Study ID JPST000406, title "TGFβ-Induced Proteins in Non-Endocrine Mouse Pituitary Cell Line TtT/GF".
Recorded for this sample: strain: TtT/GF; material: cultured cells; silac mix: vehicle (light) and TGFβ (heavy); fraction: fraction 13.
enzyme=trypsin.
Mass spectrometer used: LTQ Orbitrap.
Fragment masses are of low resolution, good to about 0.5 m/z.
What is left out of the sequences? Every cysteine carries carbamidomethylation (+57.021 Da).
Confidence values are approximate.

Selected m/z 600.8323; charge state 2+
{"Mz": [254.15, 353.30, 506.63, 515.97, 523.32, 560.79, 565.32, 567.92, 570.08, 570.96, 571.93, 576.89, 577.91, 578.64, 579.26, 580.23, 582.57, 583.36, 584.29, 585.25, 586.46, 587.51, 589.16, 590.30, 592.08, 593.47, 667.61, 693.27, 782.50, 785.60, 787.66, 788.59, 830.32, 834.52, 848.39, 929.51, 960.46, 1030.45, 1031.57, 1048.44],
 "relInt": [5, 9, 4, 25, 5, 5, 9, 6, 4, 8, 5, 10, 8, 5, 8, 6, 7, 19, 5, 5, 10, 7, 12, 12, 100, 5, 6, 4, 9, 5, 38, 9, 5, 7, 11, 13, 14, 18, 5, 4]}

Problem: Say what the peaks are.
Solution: 353.30 y(3); 523.32 y(5); 782.50 y(8); 929.51 y(9); 515.97 y(10) 2+; 848.39 b(9); 1048.44 b(11); 254.15 b(3)-H2O; 830.32 b(9)-H2O; 1030.45 y(10) or b(11)-H2O; 592.08 p-H2O 2+

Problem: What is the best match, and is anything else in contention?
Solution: GITFDSGGISIK(+6.02)
Estimated probability: 99%

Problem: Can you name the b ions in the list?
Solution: b9 and b11.

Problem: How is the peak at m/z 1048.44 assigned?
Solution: The ion b(11) accounts for m/z 1048.44: the first 11 residues (GITFDSGGISI), charge 1+.

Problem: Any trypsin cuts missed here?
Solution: There are none.

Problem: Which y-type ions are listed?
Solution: y3, y5, y8, y9 and y10.